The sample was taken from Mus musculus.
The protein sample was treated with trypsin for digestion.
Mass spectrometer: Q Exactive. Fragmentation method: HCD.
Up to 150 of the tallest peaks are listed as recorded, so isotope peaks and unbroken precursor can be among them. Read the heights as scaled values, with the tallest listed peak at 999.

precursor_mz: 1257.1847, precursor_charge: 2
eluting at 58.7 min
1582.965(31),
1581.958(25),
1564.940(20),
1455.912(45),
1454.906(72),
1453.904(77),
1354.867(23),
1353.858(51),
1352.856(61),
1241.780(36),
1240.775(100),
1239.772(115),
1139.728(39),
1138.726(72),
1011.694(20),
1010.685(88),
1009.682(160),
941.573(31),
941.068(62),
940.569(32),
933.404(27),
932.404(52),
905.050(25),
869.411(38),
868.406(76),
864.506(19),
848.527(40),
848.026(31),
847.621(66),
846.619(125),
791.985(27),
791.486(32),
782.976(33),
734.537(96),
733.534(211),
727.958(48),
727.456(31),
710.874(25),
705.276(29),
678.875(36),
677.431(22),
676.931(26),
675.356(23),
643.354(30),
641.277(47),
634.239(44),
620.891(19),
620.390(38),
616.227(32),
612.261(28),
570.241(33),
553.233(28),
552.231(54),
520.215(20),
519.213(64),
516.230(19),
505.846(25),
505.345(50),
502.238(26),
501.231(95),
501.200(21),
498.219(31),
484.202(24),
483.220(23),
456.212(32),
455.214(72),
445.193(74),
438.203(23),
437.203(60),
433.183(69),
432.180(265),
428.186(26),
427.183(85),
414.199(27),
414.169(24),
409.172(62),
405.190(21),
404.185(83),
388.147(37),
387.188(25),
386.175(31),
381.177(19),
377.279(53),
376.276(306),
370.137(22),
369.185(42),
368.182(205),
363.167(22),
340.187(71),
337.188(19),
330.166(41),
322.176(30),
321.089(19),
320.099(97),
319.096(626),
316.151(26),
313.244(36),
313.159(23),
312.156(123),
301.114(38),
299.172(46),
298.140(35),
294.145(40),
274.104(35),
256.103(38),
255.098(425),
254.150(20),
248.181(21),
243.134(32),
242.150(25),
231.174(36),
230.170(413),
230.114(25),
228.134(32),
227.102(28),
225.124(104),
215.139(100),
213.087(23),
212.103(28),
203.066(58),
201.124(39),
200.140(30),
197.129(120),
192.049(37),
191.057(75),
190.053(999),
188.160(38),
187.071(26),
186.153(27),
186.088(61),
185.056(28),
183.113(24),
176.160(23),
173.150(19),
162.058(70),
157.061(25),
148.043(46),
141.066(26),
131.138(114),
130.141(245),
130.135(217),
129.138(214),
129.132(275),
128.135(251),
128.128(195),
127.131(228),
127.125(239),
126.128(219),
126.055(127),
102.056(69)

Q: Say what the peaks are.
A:
102.056  imm(E)
126.128  reporter ion
127.125  reporter ion
127.131  reporter ion
128.128  reporter ion
128.135  reporter ion
129.132  reporter ion
129.138  reporter ion
130.135  reporter ion
130.141  reporter ion
131.138  reporter ion
162.058  a1
183.113  internal-LS-18
185.056  internal-SD-18
186.088  internal-AN
187.071  internal-DA
190.053  b1
191.057  b1 isotope
197.129  internal-TL-18
200.140  internal-NL-28
201.124  internal-LS
203.066  internal-SD
212.103  internal-QT-18
215.139  internal-TL
225.124  internal-EL-18
228.134  internal-NL
230.114  internal-QT
230.170  cleaved tag
231.174  cleaved tag isotope
242.150  internal-LQ
243.134  internal-EL
255.098  b2-64
256.103  b2-64 isotope
274.104  internal-SDA
298.140  internal-LSD-18
299.172  internal-ANL
301.114  internal-DAN
312.156  internal-ELS-18
313.159  internal-ELS-18 isotope
316.151  internal-LSD
319.096  b2
320.099  b2 isotope
330.166  internal-ELS
368.182  b3-64
369.185  b3-64 isotope
376.276  y1
377.279  y1 isotope
387.188  internal-LSDA
388.147  internal-SDAN
404.185  a3
405.190  a3 isotope
414.169  b3-18
414.199  internal-DANL
432.180  b3
433.183  b3 isotope
445.193  internal-ELSD
455.214  b4-64
456.212  b4-64 isotope
501.200  b4-18
519.213  b4
520.215  b4 isotope
570.241  b5-64
616.227  b5-18
634.239  b5
641.277  b6-64
705.276  b6
727.456  y8^2
727.958  y8^2 isotope
733.534  y2
734.537  y2 isotope
782.976  y9-17^2
791.486  y9^2
791.985  y9^2 isotope
846.619  y3
847.621  y3 isotope
848.026  y10^2
848.527  y10^2 isotope
868.406  b8-64
869.411  b8-64 isotope
905.050  y11^2
932.404  b8
933.404  b8 isotope
940.569  y12^2
941.068  y12^2 isotope
941.573  y12^2 2nd isotope
1009.682  y4
1010.685  y4 isotope
1011.694  y4 2nd isotope
1138.726  y5
1139.728  y5 isotope
1239.772  y6
1240.775  y6 isotope
1241.780  y6 2nd isotope
1352.856  y7
1353.858  y7 isotope
1354.867  y7 2nd isotope
1453.904  y8
1454.906  y8 isotope
1455.912  y8 2nd isotope
1564.940  y9-17
1581.958  y9
1582.965  y9 isotope

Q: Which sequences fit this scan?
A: [Acetyl]-M[Oxidation]ELSDANLQTLTEYLK[TMT6plex]K[TMT6plex]
Posterior probability: 99%

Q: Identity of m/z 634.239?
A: m/z 634.239 is due to b5, that is, the first 5 residues (MELSD), charge 1+.